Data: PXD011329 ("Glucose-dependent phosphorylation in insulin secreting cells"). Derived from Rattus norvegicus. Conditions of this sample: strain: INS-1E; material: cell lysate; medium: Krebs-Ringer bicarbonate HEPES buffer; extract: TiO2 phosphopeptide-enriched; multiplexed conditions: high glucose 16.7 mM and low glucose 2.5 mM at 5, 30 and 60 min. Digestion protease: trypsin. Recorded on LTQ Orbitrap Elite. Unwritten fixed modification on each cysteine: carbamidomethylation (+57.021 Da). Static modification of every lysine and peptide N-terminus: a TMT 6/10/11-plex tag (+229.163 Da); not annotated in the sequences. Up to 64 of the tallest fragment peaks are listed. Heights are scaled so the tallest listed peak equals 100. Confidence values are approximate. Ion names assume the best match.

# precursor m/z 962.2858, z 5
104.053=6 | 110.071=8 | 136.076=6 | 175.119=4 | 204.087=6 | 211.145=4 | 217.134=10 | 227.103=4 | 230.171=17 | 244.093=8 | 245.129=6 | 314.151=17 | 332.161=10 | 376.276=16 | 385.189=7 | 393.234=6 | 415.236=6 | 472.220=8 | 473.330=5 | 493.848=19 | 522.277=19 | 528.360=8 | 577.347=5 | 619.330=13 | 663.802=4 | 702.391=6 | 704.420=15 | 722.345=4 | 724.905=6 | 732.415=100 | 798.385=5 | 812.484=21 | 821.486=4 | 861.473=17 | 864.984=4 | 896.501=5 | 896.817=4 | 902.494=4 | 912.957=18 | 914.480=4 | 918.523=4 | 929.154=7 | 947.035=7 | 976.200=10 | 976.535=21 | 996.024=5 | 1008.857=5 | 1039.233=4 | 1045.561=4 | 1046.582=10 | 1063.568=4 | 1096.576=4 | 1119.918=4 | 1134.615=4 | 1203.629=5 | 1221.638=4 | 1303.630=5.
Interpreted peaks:
  732.415 b4
  812.484 y10-H3PO4++
  976.535 b6
  522.277 b2
  493.848 y4++
  230.171 whole tag
  314.151 internal PFS-H2O
  861.473 y10++
  376.276 y1
  704.420 a4
  619.330 b3
  332.161 internal PFS
  217.134 internal PF-CO
  1046.582 y15-H3PO4++
  110.071 immonium H
  528.360 y5-H3PO4++
  244.093 internal NE
  947.035 y13-H3PO4++
  245.129 internal PF
  104.053 immonium M
  136.076 immonium Y
  393.234 b1
  577.347 y5++
  1203.629 b9-H2O
  1008.857 y23+++
  996.024 y13++
  1134.615 b8
  1221.638 b9
  211.145 internal PI
  227.103 internal EP
  1063.568 b7
  918.523 y12-H3PO4++
  1045.561 b7-H2O
Plausible peptides:
- YEPIPFSASMNESTPTGITDHIAQGPDPNLEDS(+79.97)PKRK, probability 0.90
Modifications: phosphorylation on S33
Matched intensity: 75%
Bond coverage: 14 of 36
Organism: Rattus norvegicus
Order taken from the database: P5-F6, M10-T14, P15-Q24, G25-D27, P28-D32, P34-R36